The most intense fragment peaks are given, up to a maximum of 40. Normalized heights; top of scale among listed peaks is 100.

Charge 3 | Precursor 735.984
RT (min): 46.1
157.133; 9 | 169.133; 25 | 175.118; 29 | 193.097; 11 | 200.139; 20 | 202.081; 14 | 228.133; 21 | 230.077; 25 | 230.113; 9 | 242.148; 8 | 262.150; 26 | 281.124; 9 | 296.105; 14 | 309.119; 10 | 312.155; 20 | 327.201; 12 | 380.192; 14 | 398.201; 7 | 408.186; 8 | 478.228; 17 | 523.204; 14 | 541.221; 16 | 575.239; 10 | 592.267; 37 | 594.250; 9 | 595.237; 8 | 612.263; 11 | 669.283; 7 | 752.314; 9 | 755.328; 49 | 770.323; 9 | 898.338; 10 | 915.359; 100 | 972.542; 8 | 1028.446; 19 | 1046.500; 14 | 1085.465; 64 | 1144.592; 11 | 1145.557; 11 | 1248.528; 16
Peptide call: [+57.0215]-DGPVDAGTSTYGIC[+57.0215]YNSESR
ID confidence: 40%
Competing matches: D[+57.0215]GPVDAGTSTYGIC[+57.0215]YNSESR (30%); anything else (30%)
Positional isomers that this scan does not fully resolve.
Observed mass: 2204.930 Da
Ion assignments, assuming the first:
y1	175.118
a2	202.081
b2	230.077
AGT internal	230.113
y2	262.150
b3-H2O	309.119
PVD internal	312.155
b4-H2O	408.186
y4	478.228
b5	541.221
y5-NH3	575.239
y5	592.267
b6-H2O	594.250
b6	612.263
b7	669.283
b8-H2O	752.314
y6	755.328
b8	770.323
y7-NH3	898.338
y7	915.359
y8	1028.446
y9	1085.465
y10	1248.528

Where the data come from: Origin (species): Phaeodactylum tricornutum. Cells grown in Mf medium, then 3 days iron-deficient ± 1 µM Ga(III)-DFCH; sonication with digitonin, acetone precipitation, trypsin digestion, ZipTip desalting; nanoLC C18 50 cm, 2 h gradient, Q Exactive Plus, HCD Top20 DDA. Recorded for this sample: material: cells. Protein cleavage by trypsin. Data were collected on Q Exactive Plus.